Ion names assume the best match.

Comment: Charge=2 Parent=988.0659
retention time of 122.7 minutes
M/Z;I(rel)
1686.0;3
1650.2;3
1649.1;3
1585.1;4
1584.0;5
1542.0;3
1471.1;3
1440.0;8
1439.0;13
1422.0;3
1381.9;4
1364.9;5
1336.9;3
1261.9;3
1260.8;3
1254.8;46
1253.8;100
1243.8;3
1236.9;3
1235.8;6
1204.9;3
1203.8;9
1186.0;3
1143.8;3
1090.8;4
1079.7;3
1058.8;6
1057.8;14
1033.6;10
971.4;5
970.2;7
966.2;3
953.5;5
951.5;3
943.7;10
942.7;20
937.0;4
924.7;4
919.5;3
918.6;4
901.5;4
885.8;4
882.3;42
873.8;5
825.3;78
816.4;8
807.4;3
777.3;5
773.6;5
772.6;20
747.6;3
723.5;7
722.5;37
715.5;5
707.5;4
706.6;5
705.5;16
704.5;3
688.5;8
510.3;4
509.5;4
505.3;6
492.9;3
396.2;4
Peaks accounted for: nothing assigned
Match: unassigned

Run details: The sample comes from Bacillus subtilis subsp. subtilis str. 168. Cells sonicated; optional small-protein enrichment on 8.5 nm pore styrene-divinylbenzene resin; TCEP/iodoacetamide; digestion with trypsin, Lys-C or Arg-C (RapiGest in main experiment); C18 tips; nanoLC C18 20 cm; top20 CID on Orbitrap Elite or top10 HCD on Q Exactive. Sample conditions: strain: 168 trp+; material: cells; extract: trypsin digest; method: LTQ Orbitrap Elite, CID. enzyme=trypsin. Fragmentation mode: CID. Fragment m/z values are accurate only to about 0.5.